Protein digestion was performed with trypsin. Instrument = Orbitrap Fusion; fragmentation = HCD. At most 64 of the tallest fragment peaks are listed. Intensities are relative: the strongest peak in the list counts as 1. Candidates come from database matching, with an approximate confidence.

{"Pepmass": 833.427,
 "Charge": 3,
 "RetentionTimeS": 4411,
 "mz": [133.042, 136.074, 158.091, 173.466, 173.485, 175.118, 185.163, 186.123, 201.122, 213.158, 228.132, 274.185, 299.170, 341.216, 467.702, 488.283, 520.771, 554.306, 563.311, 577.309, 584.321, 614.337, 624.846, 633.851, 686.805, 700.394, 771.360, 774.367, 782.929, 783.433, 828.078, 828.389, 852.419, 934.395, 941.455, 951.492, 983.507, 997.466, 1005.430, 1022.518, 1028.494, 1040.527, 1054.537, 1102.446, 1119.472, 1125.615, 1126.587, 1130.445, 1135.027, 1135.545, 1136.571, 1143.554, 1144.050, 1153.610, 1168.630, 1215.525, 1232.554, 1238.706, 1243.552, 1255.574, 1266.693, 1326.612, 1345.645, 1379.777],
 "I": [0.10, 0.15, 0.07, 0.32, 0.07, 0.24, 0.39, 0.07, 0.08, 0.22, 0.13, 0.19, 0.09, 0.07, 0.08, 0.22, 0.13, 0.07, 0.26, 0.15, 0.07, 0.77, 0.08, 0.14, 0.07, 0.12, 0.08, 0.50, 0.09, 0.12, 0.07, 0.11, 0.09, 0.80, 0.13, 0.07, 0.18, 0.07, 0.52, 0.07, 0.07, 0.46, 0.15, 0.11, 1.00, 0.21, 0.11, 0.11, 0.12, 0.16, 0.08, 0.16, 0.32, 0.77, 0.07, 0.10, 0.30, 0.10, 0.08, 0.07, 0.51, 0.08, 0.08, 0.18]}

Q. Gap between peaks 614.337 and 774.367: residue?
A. The gap comes to 160.030. The residue that fits is cysteine (C) with carbamidomethylation, residue mass 160.031.

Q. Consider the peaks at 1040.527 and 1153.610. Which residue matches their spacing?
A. The distance between the peaks is 113.083, which fits the residue mass of leucine or isoleucine (L/I), 113.084.

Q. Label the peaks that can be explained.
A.
133.04,imm. C(cam)
158.09,y_1-NH3
175.12,y_1
185.16,a_2
213.16,b_2
228.13,LN internal
274.19,y_2
299.17,LNA internal
341.22,LLN internal
467.70,y_7^2
520.77,b_10^2
577.31,b_11^2
614.34,y_5
624.85,b_12-H2O^2
633.85,b_12^2
700.39,b_6
774.37,y_6
782.93,b_15^2
783.43,b_15^2 13C
934.40,y_7
983.51,b_9
1005.43,y_8
1022.52,b_10-H2O
1040.53,b_10
1102.45,y_9-NH3
1119.47,y_9
1125.62,a_11
1135.03,y_20-NH3^2
1143.55,y_20^2
1144.05,y_20^2 13C
1153.61,b_11
1215.53,y_10-NH3
1232.55,y_10
1238.71,a_12
1266.69,b_12
1345.65,y_11
1379.78,b_13

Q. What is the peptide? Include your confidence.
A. {"VLTETRPADGILLNAC(cam)C(cam)PGWVR": "almost certain"}

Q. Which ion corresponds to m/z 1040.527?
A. Ion: b_10. m/z: 1040.527. Corresponds to the first 10 residues (VLTETRPADG), charge 1+.

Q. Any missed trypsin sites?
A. None.